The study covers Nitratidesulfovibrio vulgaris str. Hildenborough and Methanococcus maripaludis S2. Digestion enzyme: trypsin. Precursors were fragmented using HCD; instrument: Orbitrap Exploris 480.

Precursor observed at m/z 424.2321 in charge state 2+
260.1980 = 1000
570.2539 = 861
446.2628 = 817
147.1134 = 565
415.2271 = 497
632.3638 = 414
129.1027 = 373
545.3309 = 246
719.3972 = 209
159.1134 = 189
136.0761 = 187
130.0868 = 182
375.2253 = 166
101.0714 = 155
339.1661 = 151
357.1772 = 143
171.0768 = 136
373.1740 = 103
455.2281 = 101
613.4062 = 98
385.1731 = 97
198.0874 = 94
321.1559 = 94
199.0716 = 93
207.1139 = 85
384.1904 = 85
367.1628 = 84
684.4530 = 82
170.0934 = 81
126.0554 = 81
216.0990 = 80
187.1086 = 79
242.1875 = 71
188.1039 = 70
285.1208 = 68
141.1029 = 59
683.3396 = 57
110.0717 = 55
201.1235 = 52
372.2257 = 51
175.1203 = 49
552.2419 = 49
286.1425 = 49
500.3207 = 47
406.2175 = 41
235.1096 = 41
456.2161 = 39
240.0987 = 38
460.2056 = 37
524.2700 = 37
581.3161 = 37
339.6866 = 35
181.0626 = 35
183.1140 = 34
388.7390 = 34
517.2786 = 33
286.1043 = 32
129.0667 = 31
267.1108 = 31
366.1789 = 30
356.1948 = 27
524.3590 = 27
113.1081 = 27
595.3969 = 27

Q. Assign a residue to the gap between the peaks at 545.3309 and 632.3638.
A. Between the peaks lies a gap of 87.0329, matching serine (S), for which the residue mass is 87.0320.

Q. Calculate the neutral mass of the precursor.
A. The expression (m/z − 1.00728) × 2 evaluates to 846.450 Da.

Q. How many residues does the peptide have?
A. Length: 8 residues.

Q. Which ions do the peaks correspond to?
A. 147.1134 is y1 +K | 260.1980 is y2 +I | 375.2253 is y3 +D | 446.2628 is y4 +A | 545.3309 is y5 +V | 632.3638 is y6 +S | 719.3972 is y7 +S | 216.0990 is b2 +QS | 129.1027 is y1-H2O | 130.0868 is y1-NH3 | 242.1875 is y2-H2O | 198.0874 is b2-H2O | 199.0716 is b2-NH3 | 285.1208 is b3-H2O | 286.1043 is b3-NH3 | 384.1904 is b4-H2O | 385.1731 is b4-NH3 | 455.2281 is b5-H2O | 570.2539 is b6-H2O | 683.3396 is b7-H2O | 101.0714 is a1 | 188.1039 is a2 | 415.2271 is precursor-H2O 2+ | 159.1134 is SV-CO internal | 187.1086 is SV internal | 286.1425 is VAD internal | 373.1740 is SVAD internal

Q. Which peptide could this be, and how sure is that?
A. QSSVADIK - 0.99

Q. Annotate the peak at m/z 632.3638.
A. The annotation at m/z 632.3638 is y6, which stands for the last 6 residues (SVADIK), charge 1+.

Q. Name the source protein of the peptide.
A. Pyruvate carboxylase (DVU_1834, Q72B06, Nitratidesulfovibrio vulgaris), residues 1100 to 1107.

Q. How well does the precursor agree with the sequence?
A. theoretical_mz=424.2296; error=+5.8 ppm.